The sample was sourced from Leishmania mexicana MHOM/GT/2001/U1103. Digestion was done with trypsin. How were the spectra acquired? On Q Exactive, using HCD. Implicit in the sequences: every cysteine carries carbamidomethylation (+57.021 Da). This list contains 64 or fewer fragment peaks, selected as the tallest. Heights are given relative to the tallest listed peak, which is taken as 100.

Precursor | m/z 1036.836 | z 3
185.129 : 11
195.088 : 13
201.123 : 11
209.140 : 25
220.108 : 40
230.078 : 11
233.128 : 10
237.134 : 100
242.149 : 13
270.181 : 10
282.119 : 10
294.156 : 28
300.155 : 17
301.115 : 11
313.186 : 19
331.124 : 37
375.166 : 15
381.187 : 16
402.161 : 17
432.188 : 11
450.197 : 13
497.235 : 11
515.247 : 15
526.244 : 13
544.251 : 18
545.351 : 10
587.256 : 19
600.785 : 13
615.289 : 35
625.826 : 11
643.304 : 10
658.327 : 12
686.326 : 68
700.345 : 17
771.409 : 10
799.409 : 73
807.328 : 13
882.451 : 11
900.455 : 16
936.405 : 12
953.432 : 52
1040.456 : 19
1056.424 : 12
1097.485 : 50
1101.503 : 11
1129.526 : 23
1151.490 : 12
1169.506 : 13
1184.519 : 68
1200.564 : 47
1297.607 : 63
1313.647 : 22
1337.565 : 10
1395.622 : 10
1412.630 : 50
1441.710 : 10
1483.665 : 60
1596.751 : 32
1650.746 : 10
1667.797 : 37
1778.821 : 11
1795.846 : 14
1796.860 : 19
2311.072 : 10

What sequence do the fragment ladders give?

Precursor m/z 1036.836 at 3+ works out to 3107.486 Da neutral mass.

y ladder from the C-terminus, baseline water + proton = 19.018:
y 953.432: +934.414 = residues left unassigned
y 1040.456: +87.024 = S
y 1097.485: +57.029 = G
y 1184.519: +87.034 = S
y 1297.607: +113.088 = L/I
y 1412.630: +115.023 = D
y 1483.665: +71.035 = A
y 1596.751: +113.086 = L/I
y 1667.797: +71.046 = A
y 1795.846: +128.049 = Q
From: last y ion; to: whole peptide (MH+); difference: 1312.65 = residues left unassigned

Take a proton (1.007) as the start and read the b series from the N-terminus:
b2 237.134: +236.127 = a gap that fits H + V (order open)
b3 294.156: +57.022 = G
b4 381.187: +87.031 = S
b5 544.251: +163.064 = Y
b6 615.289: +71.038 = A
b7 686.326: +71.037 = A
b8 799.409: +113.083 = L/I
b9 900.455: +101.046 = T
b 1129.526: +229.071 = a gap that fits D + N (order open)
b 1200.564: +71.038 = A
b 1313.647: +113.083 = L/I
b 1441.710: +128.063 = Q

From these steps alone: {236.127}GSYAALT{229.071}ALQALADLSGS{934.414}. L stands for leucine or isoleucine, which have the same mass.

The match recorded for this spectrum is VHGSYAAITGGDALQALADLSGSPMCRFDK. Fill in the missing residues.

236.127 = VH (calculated 236.127)
229.071 = GGD (calculated 229.070)
934.414 = PMC[+57.0215]RFDK (calculated 934.415)
Peptide mass: 3107.480 Da (calculated).

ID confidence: confident, 99%
Peak labels:
* 953.432 = y7
* 1040.456 = y8
* 1097.485 = y9
* 1184.519 = y10
* 1297.607 = y11
* 1412.630 = y12
* 1483.665 = y13
* 1596.751 = y14
* 1667.797 = y15
* 1795.846 = y16
* 237.134 = b2
* 294.156 = b3
* 381.187 = b4
* 544.251 = b5
* 615.289 = b6
* 686.326 = b7
* 799.409 = b8
* 900.455 = b9
* 1129.526 = b12
* 1200.564 = b13
* 600.785 = b13++
* 1313.647 = b14
* 1441.710 = b15
* 936.405 = y7-NH3
* 1650.746 = y15-NH3
* 1778.821 = y16-NH3
* 526.244 = b5-H2O
* 882.451 = b9-H2O
* 209.140 = a2
* 658.327 = a7
* 771.409 = a8
* 185.129 = internal AI
* 195.088 = internal HG
* 201.123 = internal LS
* 230.078 = internal GGD
* 242.149 = internal LQ
* 282.119 = internal HGS
* 300.155 = internal DAL
* 301.115 = internal GGDA
* 313.186 = internal ALQ
* 331.124 = internal TGGD
* 807.328 = internal PMCRFD
* 1796.860 = y16 isotope